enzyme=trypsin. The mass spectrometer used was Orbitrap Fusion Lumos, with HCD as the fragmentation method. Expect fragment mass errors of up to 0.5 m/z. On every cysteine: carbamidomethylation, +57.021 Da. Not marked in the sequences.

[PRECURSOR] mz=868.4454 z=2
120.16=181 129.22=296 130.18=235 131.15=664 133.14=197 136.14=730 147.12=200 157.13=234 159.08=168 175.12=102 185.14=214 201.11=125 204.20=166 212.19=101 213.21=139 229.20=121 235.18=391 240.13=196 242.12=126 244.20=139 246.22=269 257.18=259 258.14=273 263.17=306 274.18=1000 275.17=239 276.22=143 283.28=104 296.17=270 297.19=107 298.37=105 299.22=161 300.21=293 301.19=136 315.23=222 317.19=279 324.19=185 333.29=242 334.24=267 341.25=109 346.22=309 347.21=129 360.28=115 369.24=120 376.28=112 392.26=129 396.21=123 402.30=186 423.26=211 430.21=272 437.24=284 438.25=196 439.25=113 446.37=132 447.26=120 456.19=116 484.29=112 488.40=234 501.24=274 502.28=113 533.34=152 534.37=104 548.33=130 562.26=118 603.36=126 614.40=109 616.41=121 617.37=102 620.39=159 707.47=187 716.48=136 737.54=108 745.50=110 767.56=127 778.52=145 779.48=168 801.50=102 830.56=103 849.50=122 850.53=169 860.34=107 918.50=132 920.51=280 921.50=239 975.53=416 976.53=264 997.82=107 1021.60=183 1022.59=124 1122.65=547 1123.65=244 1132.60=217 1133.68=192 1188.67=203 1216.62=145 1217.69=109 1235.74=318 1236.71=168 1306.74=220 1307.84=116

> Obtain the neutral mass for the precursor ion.
From (m/z − 1.00728) × 2 we get 1734.876 Da.

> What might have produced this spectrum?
DSNLALFGSDLDKNVK
ID confidence: 99%
Not ruled out: none close

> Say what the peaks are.
1122.65 (y10); 975.53 (y9); 1235.74 (y11); 300.21 (b3-NH3); 317.19 (b3); 501.24 (b5); 430.21 (b4); 246.22 (y2); 976.53 (y9 M+1); 1123.65 (y10 M+1); 488.40 (y4 or y9^2+); 1306.74 (y12); 185.14 (b2-H2O); 147.12 (y1); 402.30 (a4); 120.16 (F immonium); 1236.71 (y11 M+1); 299.22 (b3-H2O); 716.48 (y6); 918.50 (y8); 767.56 (y14^2+); 603.36 (y5); 229.20 (y2-NH3); 1307.84 (y12 M+1); 360.28 (y3); 502.28 (b5 M+1); 484.29 (b5-NH3); 614.40 (b6); 175.12 (a2)

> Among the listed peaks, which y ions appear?
y1, y2, y3, y5, y6, y8, y9, y10, y11, y12 and y14.

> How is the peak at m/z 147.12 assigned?
The signal at m/z 147.12 corresponds to y1, namely the last residue (K), charge 1+.

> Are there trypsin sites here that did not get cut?
Uncut after K13; total 1.

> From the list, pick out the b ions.
b3, b4, b5 and b6.